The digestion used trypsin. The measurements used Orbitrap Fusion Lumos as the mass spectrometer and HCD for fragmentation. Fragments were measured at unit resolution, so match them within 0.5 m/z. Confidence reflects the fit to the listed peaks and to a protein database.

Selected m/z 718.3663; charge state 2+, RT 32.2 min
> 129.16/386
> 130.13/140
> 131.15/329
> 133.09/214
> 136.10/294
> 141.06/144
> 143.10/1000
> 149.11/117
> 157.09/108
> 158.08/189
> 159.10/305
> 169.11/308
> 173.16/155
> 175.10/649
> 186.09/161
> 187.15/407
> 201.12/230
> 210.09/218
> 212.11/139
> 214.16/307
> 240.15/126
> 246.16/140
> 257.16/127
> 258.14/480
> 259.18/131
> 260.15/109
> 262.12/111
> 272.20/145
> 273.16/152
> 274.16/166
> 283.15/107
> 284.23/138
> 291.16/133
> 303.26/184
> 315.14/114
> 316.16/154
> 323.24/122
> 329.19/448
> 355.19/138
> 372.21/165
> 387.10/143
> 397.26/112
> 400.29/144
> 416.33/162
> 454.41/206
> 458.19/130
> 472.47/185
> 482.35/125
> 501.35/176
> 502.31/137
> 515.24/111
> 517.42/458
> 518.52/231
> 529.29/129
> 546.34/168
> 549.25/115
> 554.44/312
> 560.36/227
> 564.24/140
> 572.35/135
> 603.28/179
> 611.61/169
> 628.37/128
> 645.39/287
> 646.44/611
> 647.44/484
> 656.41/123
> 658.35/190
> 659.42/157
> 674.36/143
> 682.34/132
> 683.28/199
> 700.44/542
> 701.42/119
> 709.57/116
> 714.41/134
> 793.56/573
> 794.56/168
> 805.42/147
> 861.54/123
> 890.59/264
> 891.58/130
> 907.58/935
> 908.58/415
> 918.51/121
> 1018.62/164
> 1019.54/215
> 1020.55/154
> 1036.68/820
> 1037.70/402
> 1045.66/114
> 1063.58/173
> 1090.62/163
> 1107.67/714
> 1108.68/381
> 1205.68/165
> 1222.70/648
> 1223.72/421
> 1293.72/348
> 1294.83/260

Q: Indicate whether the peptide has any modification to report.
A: No, none.

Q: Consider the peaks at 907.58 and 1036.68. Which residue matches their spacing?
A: The interval measures 129.10 and matches glutamate (E), residue mass 129.04.

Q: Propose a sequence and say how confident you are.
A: AAADAENFETLKR
How sure: 99%
Close rivals: n/a

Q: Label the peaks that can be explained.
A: 143.10 (b2), 175.10 (y1), 214.16 (b3), 303.26 (y2), 329.19 (b4), 372.21 (a5), 397.26 (y6(2+)), 400.29 (b5), 416.33 (y3), 454.41 (y7(2+)), 501.35 (a6), 517.42 (y4), 529.29 (b6), 554.44 (y9(2+)), 646.44 (y5), 709.57 (precursor-H2O(2+)), 793.56 (y6), 794.56 (y6+i), 890.59 (y7-NH3), 891.58 (y7-NH3+i), 907.58 (y7), 908.58 (y7+i), 1018.62 (y8-H2O), 1019.54 (y8-NH3), 1036.68 (y8), 1037.70 (y8+i), 1090.62 (y9-NH3), 1107.67 (y9), 1108.68 (y9+i), 1205.68 (y10-NH3), 1222.70 (y10), 1223.72 (y10+i), 1293.72 (y11), 1294.83 (y11+i)

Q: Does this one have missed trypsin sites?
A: 1, located after K12.

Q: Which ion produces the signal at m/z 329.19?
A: Peak at m/z 329.19, assigned b4: the first 4 residues (AAAD), charge 1+.

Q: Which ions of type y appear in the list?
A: y1, y2, y3, y4, y5, y6, y7, y8, y9, y10 and y11.

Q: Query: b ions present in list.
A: b2, b3, b4, b5 and b6.